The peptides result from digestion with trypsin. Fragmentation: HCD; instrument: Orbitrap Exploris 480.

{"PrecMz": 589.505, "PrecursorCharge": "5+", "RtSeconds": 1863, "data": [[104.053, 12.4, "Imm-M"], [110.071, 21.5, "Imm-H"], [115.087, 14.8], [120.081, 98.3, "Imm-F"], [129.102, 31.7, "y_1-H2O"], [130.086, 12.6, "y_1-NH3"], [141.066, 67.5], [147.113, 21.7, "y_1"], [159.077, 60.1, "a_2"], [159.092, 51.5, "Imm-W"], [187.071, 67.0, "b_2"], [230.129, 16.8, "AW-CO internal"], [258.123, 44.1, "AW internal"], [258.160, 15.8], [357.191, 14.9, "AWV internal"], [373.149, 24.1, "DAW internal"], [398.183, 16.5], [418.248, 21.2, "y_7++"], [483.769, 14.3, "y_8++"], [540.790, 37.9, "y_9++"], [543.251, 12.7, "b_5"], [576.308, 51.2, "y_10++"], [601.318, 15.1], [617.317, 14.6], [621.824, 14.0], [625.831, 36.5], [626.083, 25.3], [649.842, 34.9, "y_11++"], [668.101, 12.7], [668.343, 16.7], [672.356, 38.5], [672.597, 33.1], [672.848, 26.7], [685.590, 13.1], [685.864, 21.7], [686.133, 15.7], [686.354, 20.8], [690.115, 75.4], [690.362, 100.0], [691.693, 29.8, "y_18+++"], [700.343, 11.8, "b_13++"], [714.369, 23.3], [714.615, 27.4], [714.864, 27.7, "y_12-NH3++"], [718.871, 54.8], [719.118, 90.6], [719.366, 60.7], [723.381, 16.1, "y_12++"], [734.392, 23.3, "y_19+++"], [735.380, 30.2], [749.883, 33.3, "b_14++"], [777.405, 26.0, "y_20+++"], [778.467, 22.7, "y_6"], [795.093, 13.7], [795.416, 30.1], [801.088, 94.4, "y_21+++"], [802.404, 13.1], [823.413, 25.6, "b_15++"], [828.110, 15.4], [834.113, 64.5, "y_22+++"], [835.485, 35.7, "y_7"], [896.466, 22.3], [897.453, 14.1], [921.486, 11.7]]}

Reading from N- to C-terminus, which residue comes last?
Lysine, written K.

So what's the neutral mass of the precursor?
2942.489 Da; that is (m/z − 1.00728) times 5.

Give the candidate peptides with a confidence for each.
ADAWVAEKGSRPMVFFANMGPLRQHK
Confidence: high

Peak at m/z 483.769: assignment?
The peak at m/z 483.769 is y_8++: the last 8 residues (MGPLRQHK), charge 2+.